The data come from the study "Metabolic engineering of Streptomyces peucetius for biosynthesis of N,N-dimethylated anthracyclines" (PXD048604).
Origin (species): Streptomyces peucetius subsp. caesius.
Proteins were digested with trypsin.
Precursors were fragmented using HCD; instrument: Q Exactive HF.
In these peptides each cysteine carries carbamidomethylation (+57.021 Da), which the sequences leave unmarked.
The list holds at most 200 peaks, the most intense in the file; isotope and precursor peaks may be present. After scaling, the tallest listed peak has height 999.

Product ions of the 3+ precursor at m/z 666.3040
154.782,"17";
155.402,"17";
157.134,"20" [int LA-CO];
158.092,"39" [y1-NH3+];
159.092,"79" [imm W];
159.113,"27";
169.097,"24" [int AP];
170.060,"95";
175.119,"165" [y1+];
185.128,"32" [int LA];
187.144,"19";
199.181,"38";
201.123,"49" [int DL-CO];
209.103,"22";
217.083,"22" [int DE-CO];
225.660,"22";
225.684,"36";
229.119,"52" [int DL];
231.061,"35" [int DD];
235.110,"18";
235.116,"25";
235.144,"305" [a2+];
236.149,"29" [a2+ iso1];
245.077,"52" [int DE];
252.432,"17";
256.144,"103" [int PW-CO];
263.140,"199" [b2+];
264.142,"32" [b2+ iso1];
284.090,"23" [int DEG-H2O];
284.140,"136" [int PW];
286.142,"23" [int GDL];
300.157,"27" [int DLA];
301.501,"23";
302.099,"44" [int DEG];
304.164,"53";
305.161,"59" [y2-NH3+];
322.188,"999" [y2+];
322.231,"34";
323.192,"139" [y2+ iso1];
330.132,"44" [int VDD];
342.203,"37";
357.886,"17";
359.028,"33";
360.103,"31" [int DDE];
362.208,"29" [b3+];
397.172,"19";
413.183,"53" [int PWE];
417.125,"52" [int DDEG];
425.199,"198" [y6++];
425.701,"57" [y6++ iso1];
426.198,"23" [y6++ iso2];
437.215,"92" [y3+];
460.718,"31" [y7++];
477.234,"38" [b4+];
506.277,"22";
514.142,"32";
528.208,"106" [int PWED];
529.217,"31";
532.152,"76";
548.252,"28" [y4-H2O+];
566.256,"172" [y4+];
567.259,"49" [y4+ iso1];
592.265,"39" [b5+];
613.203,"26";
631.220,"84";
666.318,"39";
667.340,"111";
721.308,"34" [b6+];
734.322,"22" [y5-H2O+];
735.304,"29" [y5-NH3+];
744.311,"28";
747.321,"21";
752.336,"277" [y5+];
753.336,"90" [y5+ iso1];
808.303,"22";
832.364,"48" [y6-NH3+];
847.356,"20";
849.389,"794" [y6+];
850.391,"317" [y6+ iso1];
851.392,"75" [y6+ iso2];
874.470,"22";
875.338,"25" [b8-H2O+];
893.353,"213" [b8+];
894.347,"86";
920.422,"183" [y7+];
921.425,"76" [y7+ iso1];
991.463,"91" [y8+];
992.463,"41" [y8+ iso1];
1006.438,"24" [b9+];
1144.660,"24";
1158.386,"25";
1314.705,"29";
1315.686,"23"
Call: YVVDDEGDLAAPWEDFR
Match probability: 99%
Other possibilities: none
Molecular formula: C90H125N21O31; Calculated mass: 1995.8850 Da; Mass error: +2.6 ppm; Explained intensity: 82%; Backbone bonds with an ion: 14 of 16; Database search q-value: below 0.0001; Organism: Streptomyces peucetius; Order not fixed by the main ion series: Y1-V2, G7-D8